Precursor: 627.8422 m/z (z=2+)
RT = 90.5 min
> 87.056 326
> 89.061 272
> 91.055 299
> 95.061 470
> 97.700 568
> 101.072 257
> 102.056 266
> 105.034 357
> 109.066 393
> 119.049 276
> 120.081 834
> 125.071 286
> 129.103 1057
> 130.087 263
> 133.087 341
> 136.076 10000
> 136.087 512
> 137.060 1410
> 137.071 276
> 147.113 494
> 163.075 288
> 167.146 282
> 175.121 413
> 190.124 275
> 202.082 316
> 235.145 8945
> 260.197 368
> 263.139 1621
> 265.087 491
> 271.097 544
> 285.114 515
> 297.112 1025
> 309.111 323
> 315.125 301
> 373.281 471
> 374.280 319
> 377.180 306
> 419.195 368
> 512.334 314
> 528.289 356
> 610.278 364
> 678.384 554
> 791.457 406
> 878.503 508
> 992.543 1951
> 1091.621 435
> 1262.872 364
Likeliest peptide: YVNSIW(kyn)DLLK
P(correct): 90%
Chemical formula: C59H91N13O17; Intensity explained: 68%; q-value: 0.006; Order not shown by the fragments: S4-I5, W6-D7
Peak assignments: Y immonium (136.076) | a2 (235.145) | y8 (992.543) | b2 (263.139) | y1-H2O (129.103) | y5 (678.384) | y7 (878.503) | y1 (147.113) | y3 (373.281) | y9 (1091.621) | internal IW(kyn)D (419.195) | y2 (260.197) | N immonium (87.056) | internal NS (202.082) | b3 (377.180) | y1-NH3 (130.087)

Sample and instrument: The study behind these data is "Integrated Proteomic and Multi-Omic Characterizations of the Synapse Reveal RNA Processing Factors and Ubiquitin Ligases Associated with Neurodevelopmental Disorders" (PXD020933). The study's record names Homo sapiens and Mus musculus. The sample: material: cortex; genotype: wild type; treatment: immunoprecipitation with anti-CUL3; time: adult; extract: immunoprecipitate. Digested with trypsin. Spectra were acquired by HCD fragmentation; the instrument was Q Exactive.